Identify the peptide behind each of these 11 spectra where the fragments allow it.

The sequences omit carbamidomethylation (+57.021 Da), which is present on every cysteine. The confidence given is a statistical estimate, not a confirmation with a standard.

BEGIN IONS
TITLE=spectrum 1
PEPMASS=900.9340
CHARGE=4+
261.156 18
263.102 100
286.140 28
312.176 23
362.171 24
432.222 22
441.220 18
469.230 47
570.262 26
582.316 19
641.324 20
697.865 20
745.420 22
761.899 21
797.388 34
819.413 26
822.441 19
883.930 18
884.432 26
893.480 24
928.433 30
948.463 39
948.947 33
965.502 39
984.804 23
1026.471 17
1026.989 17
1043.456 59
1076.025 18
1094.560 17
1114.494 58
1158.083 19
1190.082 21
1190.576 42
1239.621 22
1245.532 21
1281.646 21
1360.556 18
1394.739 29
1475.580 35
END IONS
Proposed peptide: unidentified

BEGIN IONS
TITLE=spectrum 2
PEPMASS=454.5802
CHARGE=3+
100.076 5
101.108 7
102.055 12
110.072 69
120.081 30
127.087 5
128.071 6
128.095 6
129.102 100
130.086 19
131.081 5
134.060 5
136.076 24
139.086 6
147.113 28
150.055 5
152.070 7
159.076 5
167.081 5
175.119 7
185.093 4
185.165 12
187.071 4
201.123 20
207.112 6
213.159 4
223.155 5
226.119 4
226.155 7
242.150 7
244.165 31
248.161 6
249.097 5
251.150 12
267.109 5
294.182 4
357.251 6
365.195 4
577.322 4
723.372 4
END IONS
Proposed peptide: no peptide assigned

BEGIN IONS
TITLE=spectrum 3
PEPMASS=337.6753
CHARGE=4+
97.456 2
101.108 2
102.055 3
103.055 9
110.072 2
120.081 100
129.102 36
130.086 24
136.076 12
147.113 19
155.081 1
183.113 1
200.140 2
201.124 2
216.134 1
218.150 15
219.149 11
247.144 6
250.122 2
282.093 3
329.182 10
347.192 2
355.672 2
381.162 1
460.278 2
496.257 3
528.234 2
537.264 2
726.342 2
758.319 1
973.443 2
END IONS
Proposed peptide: unassigned

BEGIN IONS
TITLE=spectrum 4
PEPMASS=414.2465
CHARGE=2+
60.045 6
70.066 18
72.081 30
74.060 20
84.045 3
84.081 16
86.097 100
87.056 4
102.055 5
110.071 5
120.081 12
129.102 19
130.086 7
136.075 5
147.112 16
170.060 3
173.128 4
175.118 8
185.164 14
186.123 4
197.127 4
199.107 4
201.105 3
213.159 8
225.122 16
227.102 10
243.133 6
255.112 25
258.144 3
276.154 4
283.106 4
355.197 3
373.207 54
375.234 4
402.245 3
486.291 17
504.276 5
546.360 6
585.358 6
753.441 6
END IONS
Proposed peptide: (ac)-SLVIPEK
Assignment confidence: 95%
Molecular formula: C38H66N8O12
Ion assignments: 147.112 (y1+ +K), 276.154 (y2+ +E), 373.207 (y3+ +P), 486.291 (y4+ +I), 585.358 (y5+ +V), 243.133 (b2+ +(ac)-SL), 129.102 (y1-H2O+), 130.086 (y1-NH3+), 258.144 (y2-H2O+), 355.197 (y3-H2O+), 225.122 (b2-H2O+), 102.055 (a1+), 185.164 (int(LV-CO)), 199.107 (int(PE-CO)), 213.159 (int(LV)), 227.102 (int(PE)), 60.045 (imm. S), 70.066 (imm. P), 72.081 (imm. V), 84.045 (imm. E-H2O), 84.081 (imm. K-NH3), 86.097 (imm. L/I)

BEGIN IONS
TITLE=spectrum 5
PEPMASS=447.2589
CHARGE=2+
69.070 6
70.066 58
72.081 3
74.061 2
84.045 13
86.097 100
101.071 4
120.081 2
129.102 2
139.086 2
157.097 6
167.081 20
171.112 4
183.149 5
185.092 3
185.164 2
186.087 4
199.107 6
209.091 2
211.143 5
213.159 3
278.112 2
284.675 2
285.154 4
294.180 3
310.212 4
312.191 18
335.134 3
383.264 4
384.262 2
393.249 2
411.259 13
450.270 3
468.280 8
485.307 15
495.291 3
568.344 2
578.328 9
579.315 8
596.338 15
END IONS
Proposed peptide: no confident match

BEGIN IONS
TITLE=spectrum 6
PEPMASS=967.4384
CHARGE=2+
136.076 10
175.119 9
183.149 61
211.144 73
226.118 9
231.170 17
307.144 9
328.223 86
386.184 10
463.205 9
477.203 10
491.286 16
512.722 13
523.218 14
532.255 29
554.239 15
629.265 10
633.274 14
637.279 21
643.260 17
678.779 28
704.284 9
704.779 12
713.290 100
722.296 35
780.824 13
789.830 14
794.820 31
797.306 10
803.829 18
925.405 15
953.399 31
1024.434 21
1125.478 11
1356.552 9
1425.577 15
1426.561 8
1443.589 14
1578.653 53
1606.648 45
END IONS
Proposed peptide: NRDNHCGVATCASYPLV
Assignment confidence: 99%
Molecular formula: C79H124N26O27S2
Ion assignments: 231.170 (y2+ +LV), 328.223 (y3+ +P), 491.286 (y4+ +Y), 637.279 (b5+), 797.306 (b6+ +C), 953.399 (b8+ +GV), 477.203 (b8++), 1024.434 (b9+ +A), 512.722 (b9++), 1125.478 (b10+ +T), 643.260 (b11++ +C), 1356.552 (b12+ +A), 678.779 (b12++), 1443.589 (b13+ +S), 722.296 (b13++), 1606.648 (b14+ +Y), 803.829 (b14++), 554.239 (b10-H2O++), 1425.577 (b13-H2O+), 1426.561 (b13-NH3+), 713.290 (b13-H2O++), 794.820 (b14-H2O++), 925.405 (a8+), 1578.653 (a14+), 183.149 (int(PL-CO)), 211.144 (int(PL)), 136.076 (imm. Y)

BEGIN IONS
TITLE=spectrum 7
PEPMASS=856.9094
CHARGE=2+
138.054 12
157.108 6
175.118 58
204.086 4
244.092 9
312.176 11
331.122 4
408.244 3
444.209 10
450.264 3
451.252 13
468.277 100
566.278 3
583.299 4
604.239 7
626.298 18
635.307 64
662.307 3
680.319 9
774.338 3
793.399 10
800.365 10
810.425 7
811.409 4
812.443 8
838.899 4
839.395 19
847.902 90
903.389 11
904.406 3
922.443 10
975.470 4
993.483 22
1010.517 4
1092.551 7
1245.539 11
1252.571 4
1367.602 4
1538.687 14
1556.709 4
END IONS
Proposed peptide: LSQDCVAEINDHRR
Assignment confidence: 99%
Molecular formula: C68H113N25O25S
Ion assignments: 175.118 (y1+ +R), 468.277 (y3+ +HR), 583.299 (y4+ +D), 810.425 (y6+ +IN), 1010.517 (y8+ +AE), 635.307 (y10++ +CV), 800.365 (y13++ +SQD), 444.209 (b4+), 604.239 (b5+ +C), 774.338 (b7+ +VA), 903.389 (b8+ +E), 1245.539 (b11+ +IND), 1538.687 (b13+ +HR), 157.108 (y1-H2O+), 450.264 (y3-H2O+), 451.252 (y3-NH3+), 566.278 (y4-NH3+), 680.319 (y5-NH3+), 793.399 (y6-NH3+), 922.443 (y7-NH3+), 993.483 (y8-NH3+), 1092.551 (y9-NH3+), 1252.571 (y10-NH3+), 626.298 (y10-H2O++), 1367.602 (y11-NH3+), 847.902 (precursor-H2O++), 244.092 (int(QD)), 331.122 (int(SQD))

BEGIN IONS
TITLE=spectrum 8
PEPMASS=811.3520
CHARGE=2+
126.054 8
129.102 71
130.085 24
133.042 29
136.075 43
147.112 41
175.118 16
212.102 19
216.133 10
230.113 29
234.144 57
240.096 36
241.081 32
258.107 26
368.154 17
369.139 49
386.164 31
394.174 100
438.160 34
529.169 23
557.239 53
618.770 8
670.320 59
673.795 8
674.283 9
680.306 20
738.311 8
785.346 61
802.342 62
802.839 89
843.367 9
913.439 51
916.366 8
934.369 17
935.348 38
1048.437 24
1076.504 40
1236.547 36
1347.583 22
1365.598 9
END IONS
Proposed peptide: QEQCYKDLYCSK
Assignment confidence: 99%
Molecular formula: C68H104N18O24S2
Ion assignments: 147.112 (y1+ +K), 234.144 (y2+ +S), 394.174 (y3+ +C), 557.239 (y4+ +Y), 670.320 (y5+ +L), 785.346 (y6+ +D), 913.439 (y7+ +K), 1076.504 (y8+ +Y), 618.770 (y9++ +C), 258.107 (b2+ +QE), 386.164 (b3+ +Q), 129.102 (y1-H2O+), 130.085 (y1-NH3+), 216.133 (y2-H2O+), 673.795 (y10-H2O++), 674.283 (y10-NH3++), 240.096 (b2-H2O+), 241.081 (b2-NH3+), 368.154 (b3-H2O+), 369.139 (b3-NH3+), 529.169 (b4-NH3+), 934.369 (b7-H2O+), 935.348 (b7-NH3+), 1048.437 (b8-NH3+), 230.113 (a2+), 802.342 (precursor-H2O++), 802.839 (precursor-NH3++), 133.042 (imm. C(cam)), 136.075 (imm. Y)

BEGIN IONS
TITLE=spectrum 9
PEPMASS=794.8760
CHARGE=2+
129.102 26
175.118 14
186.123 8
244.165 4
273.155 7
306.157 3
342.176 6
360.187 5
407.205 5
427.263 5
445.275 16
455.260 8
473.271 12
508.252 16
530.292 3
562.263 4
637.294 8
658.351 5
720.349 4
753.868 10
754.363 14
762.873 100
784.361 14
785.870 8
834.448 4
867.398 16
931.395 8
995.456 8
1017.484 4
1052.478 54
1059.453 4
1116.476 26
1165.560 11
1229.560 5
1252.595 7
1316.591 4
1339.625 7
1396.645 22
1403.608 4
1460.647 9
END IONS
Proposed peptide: KGSSIGQM(ox)FETTMR
Assignment confidence: 99%
Molecular formula: C65H109N19O23S2
Ion assignments: 175.118 (y1+ +R), 306.157 (y2+ +M), 407.205 (y3+ +T), 508.252 (y4+ +T), 637.294 (y5+ +E), 784.361 (y6+ +F), 931.395 (y7+ +M(ox)), 1059.453 (y8+ +Q), 1116.476 (y9+ +G), 1229.560 (y10+ +I), 1316.591 (y11+ +S), 1460.647 (y13+ +GS), 186.123 (b2+ +KG), 273.155 (b3+ +S), 360.187 (b4+ +S), 473.271 (b5+ +I), 530.292 (b6+ +G), 658.351 (b7+ +Q), 867.398 (y7-CH4SO+), 995.456 (y8-CH4SO+), 1052.478 (y9-CH4SO+), 1165.560 (y10-CH4SO+), 1252.595 (y11-CH4SO+), 1339.625 (y12-CH4SO+), 1396.645 (y13-CH4SO+), 342.176 (b4-H2O+), 455.260 (b5-H2O+), 445.275 (a5+), 762.873 (precursor-CH4SO++), 785.870 (precursor-H2O++)

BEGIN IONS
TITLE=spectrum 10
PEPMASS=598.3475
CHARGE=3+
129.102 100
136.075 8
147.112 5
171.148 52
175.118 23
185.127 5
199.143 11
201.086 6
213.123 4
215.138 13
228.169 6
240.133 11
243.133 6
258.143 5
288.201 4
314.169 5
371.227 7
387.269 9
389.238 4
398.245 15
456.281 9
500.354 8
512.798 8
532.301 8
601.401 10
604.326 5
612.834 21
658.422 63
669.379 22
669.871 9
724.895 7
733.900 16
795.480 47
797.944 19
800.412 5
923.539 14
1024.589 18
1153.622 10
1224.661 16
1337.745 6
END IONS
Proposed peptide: VVKEIAETQHGTIVIR
Assignment confidence: 99%
Molecular formula: C79H137N23O24
Ion assignments: 175.118 (y1+ +R), 288.201 (y2+ +I), 387.269 (y3+ +V), 500.354 (y4+ +I), 601.401 (y5+ +T), 658.422 (y6+ +G), 795.480 (y7+ +H), 398.245 (y7++), 923.539 (y8+ +Q), 1024.589 (y9+ +T), 512.798 (y9++), 1153.622 (y10+ +E), 1224.661 (y11+ +A), 612.834 (y11++), 1337.745 (y12+ +I), 669.379 (y12++), 733.900 (y13++ +E), 797.944 (y14++ +K), 532.301 (y14+++), 199.143 (b2+ +VV), 456.281 (b4+ +KE), 389.238 (y7-H2O++), 604.326 (y11-NH3++), 724.895 (y13-H2O++), 171.148 (a2+), 185.127 (int(IA)), 201.086 (int(AE)), 215.138 (int(TI)), 228.169 (int(VK)), 240.133 (int(KE-H2O)), 243.133 (int(EI)), 258.143 (int(KE)), 314.169 (int(EIA)), 371.227 (int(KEI))

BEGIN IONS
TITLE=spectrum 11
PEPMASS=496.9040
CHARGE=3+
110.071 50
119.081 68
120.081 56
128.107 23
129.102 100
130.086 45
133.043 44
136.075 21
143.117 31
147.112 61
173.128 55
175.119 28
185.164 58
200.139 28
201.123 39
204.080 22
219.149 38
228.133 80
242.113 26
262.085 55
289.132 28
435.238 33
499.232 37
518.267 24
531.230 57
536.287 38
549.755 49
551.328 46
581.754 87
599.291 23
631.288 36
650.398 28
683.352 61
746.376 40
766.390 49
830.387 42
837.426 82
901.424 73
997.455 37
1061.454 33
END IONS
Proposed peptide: GGIVTCAM(ox)FTCKK
Assignment confidence: 99%
Molecular formula: C62H105N17O19S3
Ion assignments: 147.112 (y1+ +K), 435.238 (y3+ +CK), 536.287 (y4+ +T), 683.352 (y5+ +F), 830.387 (y6+ +M(ox)), 901.424 (y7+ +A), 1061.454 (y8+ +C), 531.230 (y8++), 581.754 (y9++ +T), 631.288 (y10++ +V), 228.133 (b3+ +GGI), 129.102 (y1-H2O+), 130.086 (y1-NH3+), 766.390 (y6-CH4SO+), 837.426 (y7-CH4SO+), 997.455 (y8-CH4SO+), 499.232 (y8-CH4SO++), 549.755 (y9-CH4SO++), 599.291 (y10-CH4SO++), 200.139 (a3+), 173.128 (int(VT-CO)), 201.123 (int(VT)), 262.085 (int(TC)), 289.132 (int(CK)), 120.081 (imm. F), 133.043 (imm. C(cam))

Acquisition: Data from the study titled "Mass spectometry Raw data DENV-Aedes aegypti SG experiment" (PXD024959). The study covers Aedes aegypti and Dengue virus. The proteins were cleaved with trypsin.